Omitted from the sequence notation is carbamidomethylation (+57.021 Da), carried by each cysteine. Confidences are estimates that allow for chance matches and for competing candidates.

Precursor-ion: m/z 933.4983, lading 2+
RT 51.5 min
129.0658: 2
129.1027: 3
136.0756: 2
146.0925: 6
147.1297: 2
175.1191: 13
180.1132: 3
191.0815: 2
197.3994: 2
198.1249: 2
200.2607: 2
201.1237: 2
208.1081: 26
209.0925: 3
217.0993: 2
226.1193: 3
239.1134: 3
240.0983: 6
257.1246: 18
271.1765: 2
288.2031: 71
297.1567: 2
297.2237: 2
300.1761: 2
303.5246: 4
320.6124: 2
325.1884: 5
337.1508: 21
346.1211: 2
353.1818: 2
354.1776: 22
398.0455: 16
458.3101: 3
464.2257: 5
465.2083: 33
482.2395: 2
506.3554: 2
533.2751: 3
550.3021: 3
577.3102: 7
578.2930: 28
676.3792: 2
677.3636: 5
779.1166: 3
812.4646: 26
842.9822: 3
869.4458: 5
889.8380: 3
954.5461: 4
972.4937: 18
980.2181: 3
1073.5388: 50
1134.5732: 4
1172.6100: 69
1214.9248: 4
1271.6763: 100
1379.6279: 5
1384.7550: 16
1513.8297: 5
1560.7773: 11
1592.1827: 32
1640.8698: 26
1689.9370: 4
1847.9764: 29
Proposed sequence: QPQQIVVTCPAQIDIR
Reliability: almost certain
Modifications: only the fixed ones | Molecular formula: C80H136N24O25S | Mass error: -0.5 ppm | Cleavages seen: 10 of 15 | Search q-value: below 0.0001 | From protein: Hemicentin-1 (A0A5K4FDL1) | Position in protein: 441-456 | Taxon: Schistosoma mansoni | Neutral mass: 1864.982 Da | Residues whose order the peaks leave open: Q1-P2, P10-D14
Fragment ions: 175.1191 [y1], 288.2031 [y2], 812.4646 [y7], 972.4937 [y8], 1073.5388 [y9], 1172.6100 [y10], 1271.6763 [y11], 1384.7550 [y12], 1640.8698 [y14], 226.1193 [b2], 354.1776 [b3], 482.2395 [b4], 271.1765 [y2-NH3], 208.1081 [b2-H2O], 209.0925 [b2-NH3], 337.1508 [b3-NH3], 464.2257 [b4-H2O], 465.2083 [b4-NH3], 577.3102 [b5-H2O], 578.2930 [b5-NH3], 676.3792 [b6-H2O], 677.3636 [b6-NH3], 1134.5732 [b10-NH3], 1560.7773 [b14-H2O], 198.1249 [a2], 201.1237 [internal VT], 257.1246 [internal QQ], 297.1567 [internal PAQ]

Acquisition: The specimen is from Schistosoma mansoni. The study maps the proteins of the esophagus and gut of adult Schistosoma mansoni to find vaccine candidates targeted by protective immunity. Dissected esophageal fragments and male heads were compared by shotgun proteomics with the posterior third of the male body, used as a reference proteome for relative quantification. Recorded for this sample: material: esophageal fragment; time: adult, 45 days after mouse infection. Digestion protease: trypsin.